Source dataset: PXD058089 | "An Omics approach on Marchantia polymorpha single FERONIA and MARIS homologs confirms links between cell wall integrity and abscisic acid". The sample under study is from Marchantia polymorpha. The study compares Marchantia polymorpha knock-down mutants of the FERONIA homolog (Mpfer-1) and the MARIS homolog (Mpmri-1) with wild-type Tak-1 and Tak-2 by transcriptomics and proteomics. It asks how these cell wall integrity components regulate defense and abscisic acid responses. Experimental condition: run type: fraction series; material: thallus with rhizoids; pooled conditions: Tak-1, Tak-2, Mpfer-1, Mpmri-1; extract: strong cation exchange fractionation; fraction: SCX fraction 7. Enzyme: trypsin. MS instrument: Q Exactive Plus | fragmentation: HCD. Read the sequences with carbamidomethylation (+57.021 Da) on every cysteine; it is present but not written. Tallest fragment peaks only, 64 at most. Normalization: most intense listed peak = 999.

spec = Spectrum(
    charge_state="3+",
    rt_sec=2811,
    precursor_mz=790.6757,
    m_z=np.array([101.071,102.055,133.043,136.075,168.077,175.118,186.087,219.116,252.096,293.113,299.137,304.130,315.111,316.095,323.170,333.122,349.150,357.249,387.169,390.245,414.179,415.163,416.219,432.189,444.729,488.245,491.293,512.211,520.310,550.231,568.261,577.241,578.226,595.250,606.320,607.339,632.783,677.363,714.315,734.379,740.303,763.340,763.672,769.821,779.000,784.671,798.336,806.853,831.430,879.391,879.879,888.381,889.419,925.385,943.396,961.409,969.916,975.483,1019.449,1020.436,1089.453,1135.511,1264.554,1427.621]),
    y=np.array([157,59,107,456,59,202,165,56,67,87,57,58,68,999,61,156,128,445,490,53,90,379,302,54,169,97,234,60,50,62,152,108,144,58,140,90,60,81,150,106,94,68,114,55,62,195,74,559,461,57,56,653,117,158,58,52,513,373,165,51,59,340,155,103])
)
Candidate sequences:
* QGM[Oxidation]VYYGQYECSGPGADTSKR - 0.99
Modified residues: oxidation on M3
Molecular formula: C99H148N28O36S2
Calculated monoisotopic mass: 2369.0052 Da
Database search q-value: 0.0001
Identified fragments: 101.071 [a1]; 102.055 [immonium E]; 133.043 [immonium C(cam)]; 136.075 [immonium Y]; 168.077 [b2-H2O]; 175.118 [y1]; 186.087 [b2]; 293.113 [int YE]; 304.130 [int GM[Oxidation]V]; 315.111 [b3-H2O]; 316.095 [b3-NH3]; 333.122 [b3]; 349.150 [int YGQ]; 390.245 [y3]; 414.179 [b4-H2O]; 415.163 [b4-NH3]; 416.219 [y8 2+]; 432.189 [b4]; 444.729 [y9 2+]; 488.245 [y10 2+]; 491.293 [y4]; 512.211 [int YYGQ]; 568.261 [y11 2+]; 577.241 [b5-H2O]; 578.226 [b5-NH3]; 595.250 [b5]; 606.320 [y5]; 632.783 [y12 2+]; 677.363 [y6]; 714.315 [y13 2+]; 734.379 [y7]; 740.303 [b6-H2O]; 784.671 [precursor-H2O 3+]; 798.336 [y15-NH3 2+]; 806.853 [y15 2+]; 831.430 [y8]; 879.879 [y16-NH3 2+]; 888.381 [y16 2+]; 925.385 [b8-H2O]; 943.396 [b8]; 961.409 [y17-NH3 2+]; 969.916 [y17 2+]; 975.483 [y10]; 1019.449 [y18 2+]; 1135.511 [y11]; 1264.554 [y12]; 1427.621 [y13]